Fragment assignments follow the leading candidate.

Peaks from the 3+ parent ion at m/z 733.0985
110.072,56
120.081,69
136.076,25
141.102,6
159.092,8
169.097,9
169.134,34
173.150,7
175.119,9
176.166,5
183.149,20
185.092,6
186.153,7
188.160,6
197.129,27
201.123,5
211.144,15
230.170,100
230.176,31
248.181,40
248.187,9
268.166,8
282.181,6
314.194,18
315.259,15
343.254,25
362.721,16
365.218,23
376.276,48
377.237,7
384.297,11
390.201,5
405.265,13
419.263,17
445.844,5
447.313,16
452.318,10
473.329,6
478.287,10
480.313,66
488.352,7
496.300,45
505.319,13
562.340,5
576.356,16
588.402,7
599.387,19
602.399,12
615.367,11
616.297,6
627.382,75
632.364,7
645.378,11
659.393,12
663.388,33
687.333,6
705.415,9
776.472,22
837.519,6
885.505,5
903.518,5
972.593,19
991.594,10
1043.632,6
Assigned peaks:
| m/z | ion |
|---|---|
| 376.276 | y1 |
| 505.319 | y2 |
| 576.356 | y3 |
| 663.388 | y4 |
| 776.472 | y5 |
| 972.593 | y7 |
| 1043.632 | y8 |
| 343.254 | b1 |
| 480.313 | b2 |
| 627.382 | b3 |
| 314.194 | b3++ |
| 362.721 | b4++ |
| 837.519 | b5 |
| 419.263 | b5++ |
| 991.594 | b7 |
| 496.300 | b7++ |
| 645.378 | y4-H2O |
| 478.287 | y7-NH3++ |
| 315.259 | a1 |
| 452.318 | a2 |
| 599.387 | a3 |
| 141.102 | int(AP-CO) |
| 169.097 | int(AP) |
| 169.134 | int(PV-CO) |
| 183.149 | int(PL-CO) |
| 197.129 | int(PV) |
| 201.123 | int(IS) |
| 211.144 | int(PL) |
| 268.166 | int(LAT[Dehydrated]) |
| 282.181 | int(PLA) |
| 365.218 | int(PLAT[Dehydrated]) |
| 110.072 | immonium H |
| 120.081 | immonium F |
| 136.076 | immonium Y |
| 230.170 | tag ion |
Proposed peptide: [TMT6plex]-IHFPLAT[Dehydrated]YAPVISAEK[TMT6plex] (leaning)
Measured neutral mass: 2196.274 Da

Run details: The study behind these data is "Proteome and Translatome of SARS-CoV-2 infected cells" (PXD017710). The sample material stems from Homo sapiens. Experimental condition: run type: fraction series; material: cells; fraction: 8. The digest was prepared with trypsin. Setup: Q Exactive HF, HCD.